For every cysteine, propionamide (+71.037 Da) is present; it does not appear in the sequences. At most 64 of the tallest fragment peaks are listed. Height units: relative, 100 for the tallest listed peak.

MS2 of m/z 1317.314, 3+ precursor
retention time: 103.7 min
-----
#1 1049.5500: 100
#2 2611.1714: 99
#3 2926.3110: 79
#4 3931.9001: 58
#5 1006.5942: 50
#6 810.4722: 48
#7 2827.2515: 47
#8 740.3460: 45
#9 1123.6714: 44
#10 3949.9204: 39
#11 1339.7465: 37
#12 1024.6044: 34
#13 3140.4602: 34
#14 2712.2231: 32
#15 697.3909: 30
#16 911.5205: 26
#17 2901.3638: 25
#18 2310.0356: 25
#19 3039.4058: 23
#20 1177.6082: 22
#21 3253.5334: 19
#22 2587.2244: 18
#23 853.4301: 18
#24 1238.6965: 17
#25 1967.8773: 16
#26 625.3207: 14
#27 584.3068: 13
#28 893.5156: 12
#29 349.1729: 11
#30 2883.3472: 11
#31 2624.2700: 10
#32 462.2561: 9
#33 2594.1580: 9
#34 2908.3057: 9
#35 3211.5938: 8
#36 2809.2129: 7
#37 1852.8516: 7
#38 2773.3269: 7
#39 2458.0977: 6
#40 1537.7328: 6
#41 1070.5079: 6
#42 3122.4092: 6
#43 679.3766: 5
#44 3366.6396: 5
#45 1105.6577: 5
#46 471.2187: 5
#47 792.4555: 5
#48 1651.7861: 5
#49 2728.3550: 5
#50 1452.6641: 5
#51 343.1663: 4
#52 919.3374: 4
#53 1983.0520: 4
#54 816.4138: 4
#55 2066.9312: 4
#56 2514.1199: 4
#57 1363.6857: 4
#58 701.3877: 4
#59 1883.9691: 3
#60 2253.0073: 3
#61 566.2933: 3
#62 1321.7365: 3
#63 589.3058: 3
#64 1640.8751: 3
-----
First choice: EGGVQLLLTIVDTPGFGDAVDNSNCWQPVIDYIDSK
Confidence in the match: confident, 98%
Modified residues: only the fixed ones
Chemical formula: C175H269N43O59S
Theoretical neutral mass: 3948.9091 Da
Protein match: Septin-7 (SEPTIN7, Q16181)
What each peak is: 349.1729 -> y3 | 462.2561 -> y4 | 625.3207 -> y5 | 740.3460 -> y6 | 853.4301 -> y7 | 1049.5500 -> y9 | 1177.6082 -> y10 | 589.3058 -> y10++ | 1363.6857 -> y11 | 1537.7328 -> y12 | 1651.7861 -> y13 | 1852.8516 -> y15 | 1967.8773 -> y16 | 2066.9312 -> y17 | 2253.0073 -> y19 | 2310.0356 -> y20 | 2514.1199 -> y22 | 2611.1714 -> y23 | 2712.2231 -> y24 | 2827.2515 -> y25 | 2926.3110 -> y26 | 3039.4058 -> y27 | 3140.4602 -> y28 | 3253.5334 -> y29 | 3366.6396 -> y30 | 471.2187 -> b5 | 584.3068 -> b6 | 697.3909 -> b7 | 810.4722 -> b8 | 911.5205 -> b9 | 1024.6044 -> b10 | 1123.6714 -> b11 | 1238.6965 -> b12 | 1339.7465 -> b13 | 1640.8751 -> b16 | 1883.9691 -> b19 | 1983.0520 -> b20 | 2587.2244 -> b25 | 2773.3269 -> b26 | 2901.3638 -> b27 | 2594.1580 -> y23-NH3 | 2809.2129 -> y25-H2O | 2908.3057 -> y26-H2O | 3122.4092 -> y28-H2O | 566.2933 -> b6-H2O | 679.3766 -> b7-H2O | 792.4555 -> b8-H2O | 893.5156 -> b9-H2O | 1006.5942 -> b10-H2O | 1105.6577 -> b11-H2O | 1321.7365 -> b13-H2O | 2883.3472 -> b27-H2O | 3949.9204 -> p | 701.3877 -> internal-PVIDYI

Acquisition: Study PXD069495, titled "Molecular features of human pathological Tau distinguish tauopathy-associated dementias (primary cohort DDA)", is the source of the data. The sample was sourced from Homo sapiens. Protease for the digest: trypsin. Data acquired on timsTOF Pro.